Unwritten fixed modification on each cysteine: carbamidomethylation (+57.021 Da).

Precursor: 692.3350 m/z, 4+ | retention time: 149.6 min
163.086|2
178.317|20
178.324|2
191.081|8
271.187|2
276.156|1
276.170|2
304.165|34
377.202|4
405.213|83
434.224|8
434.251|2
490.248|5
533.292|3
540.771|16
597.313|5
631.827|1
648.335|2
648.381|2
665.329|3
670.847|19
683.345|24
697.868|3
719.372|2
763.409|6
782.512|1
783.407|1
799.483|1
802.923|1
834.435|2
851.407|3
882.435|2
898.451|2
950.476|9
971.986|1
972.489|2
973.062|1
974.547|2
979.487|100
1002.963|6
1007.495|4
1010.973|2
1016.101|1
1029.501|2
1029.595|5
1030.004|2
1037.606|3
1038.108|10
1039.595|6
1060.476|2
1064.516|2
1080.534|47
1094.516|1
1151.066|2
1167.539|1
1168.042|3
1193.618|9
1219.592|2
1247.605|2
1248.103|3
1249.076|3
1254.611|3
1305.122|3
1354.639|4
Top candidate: RPYTLDYIEHIFTEFDELHGDR
Certainty: 90%
Also possible: n/a
Modified residues: none | Molecular formula: C126H180N32O39 | Monoisotopic mass: 2765.3085 Da | Mass error: +0.8 ppm | Cleavages seen: 11 of 21
Identified fragments: {"271.19": "c2+", "434.25": "c3+", "597.31": "y5+", "648.38": "c5+", "763.41": "c6+", "783.41": "c12++", "898.45": "c14++", "971.99": "c15++", "972.49": "c15++ 13C", "1002.96": "z16++", "1010.97": "y16++", "1029.50": "c16++", "1030.00": "c16++ 13C", "1060.48": "z17++", "1167.54": "z19++", "1168.04": "z19++ 13C", "1247.61": "c20++", "1248.10": "c20++ 13C", "1249.08": "z20++", "1305.12": "c21++"}

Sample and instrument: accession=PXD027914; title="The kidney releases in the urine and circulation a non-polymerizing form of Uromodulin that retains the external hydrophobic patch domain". Proteolysis was carried out with trypsin. Precursors were fragmented using EThcD.